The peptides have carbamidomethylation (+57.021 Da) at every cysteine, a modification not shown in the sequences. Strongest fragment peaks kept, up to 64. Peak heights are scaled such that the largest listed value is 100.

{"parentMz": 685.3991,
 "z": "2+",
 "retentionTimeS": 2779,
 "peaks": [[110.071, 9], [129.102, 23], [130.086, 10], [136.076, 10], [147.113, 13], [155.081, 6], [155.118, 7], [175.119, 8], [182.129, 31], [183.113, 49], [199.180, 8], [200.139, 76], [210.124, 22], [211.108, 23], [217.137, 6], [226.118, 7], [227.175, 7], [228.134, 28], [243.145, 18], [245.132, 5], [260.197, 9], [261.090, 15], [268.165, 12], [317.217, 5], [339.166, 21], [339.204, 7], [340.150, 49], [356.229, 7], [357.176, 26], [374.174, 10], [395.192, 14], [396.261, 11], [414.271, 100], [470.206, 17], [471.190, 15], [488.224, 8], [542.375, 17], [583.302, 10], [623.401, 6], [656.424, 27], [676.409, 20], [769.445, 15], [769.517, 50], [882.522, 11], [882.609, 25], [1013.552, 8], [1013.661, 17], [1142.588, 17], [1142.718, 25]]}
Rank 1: QVEMILNKPGLK
Assignment confidence: confident
Mods: none
Theoretical neutral mass: 1368.7799 Da
Precursor mass error: +2.7 ppm
Explained intensity: 58%
Bonds covered: 6 of 11
From protein: Aldo-keto reductase family 1 member B1 (AKR1B1, P15121)
Taxon: Homo sapiens
Stretches of unproven order: Q1-V2, M4-K8
Peak assignments:
y1: 147.113
y2: 260.197
y3: 317.217
y4: 414.271
b2: 228.134
b3: 357.176
y1-H2O: 129.102
y1-NH3: 130.086
y4-H2O: 396.261
b2-H2O: 210.124
b2-NH3: 211.108
b3-H2O: 339.166
b3-NH3: 340.150
b4-H2O: 470.206
b4-NH3: 471.190
a2: 200.139
PG internal: 155.081
IL-CO internal: 199.180
MI-CO internal: 217.137
IL internal: 227.175
NK internal: 243.145
MI internal: 245.132
EM internal: 261.090
PGL internal: 268.165
LNK internal: 356.229
EMI internal: 374.174

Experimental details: Organism of origin: Homo sapiens. Conditions of this sample: clinical group: histologically normal; time: adult; material: adrenal gland; extract: SDS-PAGE gel protein fractionation; method: gel fractionation, LTQ Orbitrap Elite; fraction: 17. The data were collected using HCD fragmentation.